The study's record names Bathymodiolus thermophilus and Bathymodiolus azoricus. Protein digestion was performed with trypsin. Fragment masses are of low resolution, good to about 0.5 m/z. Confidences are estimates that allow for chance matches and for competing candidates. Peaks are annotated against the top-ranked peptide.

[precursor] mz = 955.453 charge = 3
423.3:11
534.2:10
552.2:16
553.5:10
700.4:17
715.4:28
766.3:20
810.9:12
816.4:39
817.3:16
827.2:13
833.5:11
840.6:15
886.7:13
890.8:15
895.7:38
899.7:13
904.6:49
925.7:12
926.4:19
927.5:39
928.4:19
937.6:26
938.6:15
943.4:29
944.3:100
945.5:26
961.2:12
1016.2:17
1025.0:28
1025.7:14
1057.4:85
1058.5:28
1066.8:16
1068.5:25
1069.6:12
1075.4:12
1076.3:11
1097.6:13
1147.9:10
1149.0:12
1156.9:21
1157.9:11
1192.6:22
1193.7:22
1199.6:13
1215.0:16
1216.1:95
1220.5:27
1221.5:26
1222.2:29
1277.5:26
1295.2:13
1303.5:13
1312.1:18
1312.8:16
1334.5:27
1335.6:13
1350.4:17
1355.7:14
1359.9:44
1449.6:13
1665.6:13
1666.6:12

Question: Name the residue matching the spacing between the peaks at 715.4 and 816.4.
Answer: The residue mass of threonine (T) is 101.0, which matches the gap of 101.0.

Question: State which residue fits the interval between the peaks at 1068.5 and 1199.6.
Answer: For a gap of 131.1, the match is methionine (M), with residue mass 131.0.

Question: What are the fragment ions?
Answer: 423.3 (y3 +FEK), 552.2 (y4 +E), 715.4 (y5 +Y), 816.4 (y6 +T), 944.3 (y7 +Q), 1057.4 (y8 +I), 1220.5 (y9 +Y), 1277.5 (y10 +G), 1334.5 (y11 +G), 1449.6 (y12 +D), 1665.6 (y14 +TD), 833.5 (y14++), 1312.1 (y23++), 1068.5 (b10), 1199.6 (b11 +M), 766.3 (b14++ +TDD), 904.6 (b17++ +GGY), 961.2 (b18++ +I), 1025.0 (b19++ +Q), 1075.4 (b20++ +T), 1156.9 (b21++ +Y), 1295.2 (b23++ +EF), 1359.9 (b24++ +E), 534.2 (y4-H2O), 926.4 (y7-H2O), 895.7 (b17-H2O++ or b17-NH3++), 927.5 (a9 or y7-NH3), 1147.9 (y20++ or b21-H2O++), 817.3 (y6 M+1), 945.5 (y7 M+1), 1058.5 (y8 M+1), 1069.6 (b10 M+1), 1335.6 (y11 M+1), 1666.6 (y14 M+1)

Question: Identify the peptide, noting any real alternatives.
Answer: IKMPTQNAALMTDDGGYIQTYEFEK
How sure: near certain, 99%
Competing matches: none found

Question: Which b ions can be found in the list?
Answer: b10, b11, b14, b17, b18, b19, b20, b21, b23 and b24.

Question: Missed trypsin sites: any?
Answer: Missed sites: 1, after K2.

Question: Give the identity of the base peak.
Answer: Ion: y7. m/z: 944.3. Corresponds to the last 7 residues (QTYEFEK), charge 1+.

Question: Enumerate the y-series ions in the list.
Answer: y3, y4, y5, y6, y7, y8, y9, y10, y11, y12, y14 and y23.